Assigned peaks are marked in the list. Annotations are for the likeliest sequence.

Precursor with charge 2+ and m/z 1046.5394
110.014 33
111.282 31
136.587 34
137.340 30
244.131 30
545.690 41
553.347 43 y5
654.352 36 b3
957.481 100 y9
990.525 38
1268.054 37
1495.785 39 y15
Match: [TMTpro]-YEGIGPVDESGMPIAPR [good, 90%]
Chemical formula: C86[13C]7H147N21[15N]2O29S | Intensity explained: 44% | Bond coverage: 4 of 16 | Order not fixed by the main ion series: Y1-E2, I4-D8, E9-M12, P13-R17

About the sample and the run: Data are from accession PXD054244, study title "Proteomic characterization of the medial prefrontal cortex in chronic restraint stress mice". Sample from Mus musculus. Experimental condition: material: medial prefrontal cortex. Peptides were generated by digestion with trypsin. The instrument used was Orbitrap Fusion Lumos.